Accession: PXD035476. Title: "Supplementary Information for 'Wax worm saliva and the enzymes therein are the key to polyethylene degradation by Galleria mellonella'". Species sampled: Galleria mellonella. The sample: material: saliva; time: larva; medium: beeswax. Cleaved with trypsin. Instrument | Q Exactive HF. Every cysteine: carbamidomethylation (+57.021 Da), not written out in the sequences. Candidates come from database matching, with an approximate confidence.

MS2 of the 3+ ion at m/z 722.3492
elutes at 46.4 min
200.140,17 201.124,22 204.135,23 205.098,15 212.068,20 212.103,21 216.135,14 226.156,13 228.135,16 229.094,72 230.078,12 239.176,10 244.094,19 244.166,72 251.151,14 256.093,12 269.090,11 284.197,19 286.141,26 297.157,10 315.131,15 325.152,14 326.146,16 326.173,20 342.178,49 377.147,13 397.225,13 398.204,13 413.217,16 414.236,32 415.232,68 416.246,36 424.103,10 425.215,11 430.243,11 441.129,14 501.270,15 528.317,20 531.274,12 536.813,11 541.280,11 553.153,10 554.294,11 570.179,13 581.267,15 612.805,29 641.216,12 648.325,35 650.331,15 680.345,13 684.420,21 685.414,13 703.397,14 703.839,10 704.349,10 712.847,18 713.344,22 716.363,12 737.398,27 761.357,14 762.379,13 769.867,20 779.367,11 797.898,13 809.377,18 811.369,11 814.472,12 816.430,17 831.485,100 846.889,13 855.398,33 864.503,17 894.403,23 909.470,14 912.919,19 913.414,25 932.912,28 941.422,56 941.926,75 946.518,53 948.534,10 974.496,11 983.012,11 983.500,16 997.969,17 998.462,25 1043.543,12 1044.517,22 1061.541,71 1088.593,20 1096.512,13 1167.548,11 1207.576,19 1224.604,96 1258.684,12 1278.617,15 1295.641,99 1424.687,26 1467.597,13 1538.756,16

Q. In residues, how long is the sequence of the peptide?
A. 20 residues in total.

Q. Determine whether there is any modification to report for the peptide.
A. No, none.

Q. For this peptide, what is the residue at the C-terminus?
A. The residue is lysine (K).

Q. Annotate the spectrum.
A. 204.135 = y2, 212.103 = PN internal, 229.094 = NN internal, 230.078 = GDG internal, 244.094 = NE internal, 284.197 = b3, 286.141 = LGD internal, 315.131 = NEA internal, 398.204 = y4-NH3, 415.232 = y4, 416.246 = y7^2, 528.317 = y5, 531.274 = y9^2, 612.805 = y10^2, 648.325 = y11^2, 684.420 = y6, 703.839 = y12-H2O^2, 712.847 = y12^2, 713.344 = y12^2 13C, 761.357 = y13-NH3^2, 769.867 = y13^2, 831.485 = y7, 846.889 = y15-NH3^2, 855.398 = y15^2, 912.919 = y16^2, 913.414 = y16^2 13C, 932.912 = y17-NH3^2, 946.518 = y8, 997.969 = y18^2, 998.462 = y18^2 13C, 1044.517 = y9-NH3, 1061.541 = y9, 1207.576 = y10-NH3, 1224.604 = y10, 1278.617 = y11-NH3, 1295.641 = y11, 1424.687 = y12

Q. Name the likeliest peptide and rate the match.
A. GLLGDGNNEAYDDFRLPNGK
Conf.: firm, 99%

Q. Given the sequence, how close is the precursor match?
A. From the calculated m/z, 722.3468, an error of +3.4 ppm follows.

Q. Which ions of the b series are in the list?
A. b3.

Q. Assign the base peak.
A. m/z 831.485 is assigned as y7, that is, the last 7 residues (FRLPNGK), charge 1+.